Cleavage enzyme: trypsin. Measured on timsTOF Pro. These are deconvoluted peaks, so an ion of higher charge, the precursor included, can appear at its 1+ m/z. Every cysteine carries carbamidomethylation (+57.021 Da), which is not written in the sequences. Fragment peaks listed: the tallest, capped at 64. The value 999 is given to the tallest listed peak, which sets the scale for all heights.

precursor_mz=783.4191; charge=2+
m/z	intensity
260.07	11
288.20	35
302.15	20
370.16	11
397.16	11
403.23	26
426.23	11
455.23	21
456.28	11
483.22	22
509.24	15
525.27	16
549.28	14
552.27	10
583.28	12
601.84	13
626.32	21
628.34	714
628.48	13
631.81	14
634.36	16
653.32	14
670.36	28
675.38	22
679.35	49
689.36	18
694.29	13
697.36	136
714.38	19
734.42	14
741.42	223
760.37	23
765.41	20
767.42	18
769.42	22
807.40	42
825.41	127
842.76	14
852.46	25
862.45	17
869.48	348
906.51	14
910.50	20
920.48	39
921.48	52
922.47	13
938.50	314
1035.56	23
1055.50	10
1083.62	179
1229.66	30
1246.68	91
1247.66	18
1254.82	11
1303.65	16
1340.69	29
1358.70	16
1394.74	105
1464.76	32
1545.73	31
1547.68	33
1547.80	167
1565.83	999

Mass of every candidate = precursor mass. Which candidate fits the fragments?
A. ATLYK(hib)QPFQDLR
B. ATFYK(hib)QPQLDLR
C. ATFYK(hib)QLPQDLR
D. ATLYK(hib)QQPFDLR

Option C: ATFYK(hib)QLPQDLR. Matches (b and y ions) = 3 for A, 10 for B, 12 for C and 2 for D.

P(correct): 90%
Identified fragments:
| m/z | ion |
|---|---|
| 1565.83 | prec |
| 628.34 | y5 |
| 869.48 | y7 |
| 938.50 | b7 |
| 741.42 | y6 |
| 1083.62 | y8 |
| 697.36 | b5 |
| 825.41 | b6 |
| 1246.68 | y9 |
| 921.48 | b7-NH3 |
| 679.35 | b5-H2O |
| 807.40 | b6-H2O |
| 920.48 | b7-H2O |
| 288.20 | y2 |
| 1229.66 | y9-NH3 |
| 403.23 | y3 |
| 852.46 | y7-NH3 |
| 1035.56 | b8 |
| 483.22 | b4 |
| 626.32 | internal TFYK(hib) |
| 455.23 | a4 |
| 302.15 | b3-H2O |
| 910.50 | a7 |
| 525.27 | internal FYK(hib) |